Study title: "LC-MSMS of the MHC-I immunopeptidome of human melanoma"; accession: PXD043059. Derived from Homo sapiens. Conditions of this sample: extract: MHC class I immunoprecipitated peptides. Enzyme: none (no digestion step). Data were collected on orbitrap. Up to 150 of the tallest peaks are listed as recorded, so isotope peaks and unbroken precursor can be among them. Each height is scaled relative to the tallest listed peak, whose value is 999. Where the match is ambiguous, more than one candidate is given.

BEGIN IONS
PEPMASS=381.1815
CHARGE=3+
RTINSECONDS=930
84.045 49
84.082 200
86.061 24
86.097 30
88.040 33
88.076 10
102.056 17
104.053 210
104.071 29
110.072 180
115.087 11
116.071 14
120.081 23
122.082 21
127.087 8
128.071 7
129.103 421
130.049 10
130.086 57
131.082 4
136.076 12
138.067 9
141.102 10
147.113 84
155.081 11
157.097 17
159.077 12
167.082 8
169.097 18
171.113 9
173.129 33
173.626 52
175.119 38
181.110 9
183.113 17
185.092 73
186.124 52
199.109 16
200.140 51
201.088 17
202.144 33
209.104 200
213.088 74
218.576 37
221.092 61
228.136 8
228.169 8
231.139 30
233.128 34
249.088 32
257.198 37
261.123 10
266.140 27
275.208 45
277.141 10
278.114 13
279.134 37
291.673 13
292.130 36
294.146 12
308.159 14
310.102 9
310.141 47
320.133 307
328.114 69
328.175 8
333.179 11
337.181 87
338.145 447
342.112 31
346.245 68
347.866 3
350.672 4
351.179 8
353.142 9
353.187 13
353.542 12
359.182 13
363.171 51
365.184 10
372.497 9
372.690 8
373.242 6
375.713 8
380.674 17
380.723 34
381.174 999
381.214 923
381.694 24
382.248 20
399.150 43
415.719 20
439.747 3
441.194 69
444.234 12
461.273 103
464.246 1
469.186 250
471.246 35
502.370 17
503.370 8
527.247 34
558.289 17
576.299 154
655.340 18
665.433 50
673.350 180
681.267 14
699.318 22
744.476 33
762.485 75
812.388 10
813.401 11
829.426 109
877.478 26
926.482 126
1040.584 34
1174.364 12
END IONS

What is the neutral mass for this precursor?
1140.523 Da, which is the difference m/z − 1.00728 multiplied by 3.

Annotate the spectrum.
84.045 = Imm-E-H2O | 84.082 = Imm-K-NH3 | 88.040 = Imm-D | 102.056 = Imm-E | 104.053 = Imm-M | 110.072 = Imm-H | 129.103 = y1-H2O+ | 130.086 = y1-NH3+ | 147.113 = y1+ | 173.626 = y3++ | 181.110 = a2+ | 185.092 = internal-PD-CO | 200.140 = internal-AK | 201.088 = internal-AE | 209.104 = b2+ | 213.088 = internal-PD | 231.139 = y4++ | 257.198 = y2-H2O+ | 275.208 = y2+ | 320.133 = b3-H2O+ | 328.114 = internal-PDD | 328.175 = y6-H2O++ | 337.181 = y6++ | 338.145 = b3+ | 346.245 = y3+ | 399.150 = internal-PDDA | 441.194 = a4+ | 461.273 = y4+ | 469.186 = b4+ | 527.247 = internal-PDDAK | 558.289 = y5-H2O+ | 576.299 = y5+ | 655.340 = y6-H2O+ | 673.350 = y6+ | 681.267 = b6+

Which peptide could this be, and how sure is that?
1. HAEMPDDAKK	99%

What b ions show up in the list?
b2, b3, b4 and b6.

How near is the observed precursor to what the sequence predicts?
Theoretical m/z = 381.1817, thus error = -0.6 ppm.

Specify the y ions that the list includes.
y1, y2, y3, y4, y5 and y6.

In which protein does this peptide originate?
Nucleosome assembly protein 1-like 5 (NAP1L5, Q96NT1), residues 173 to 182.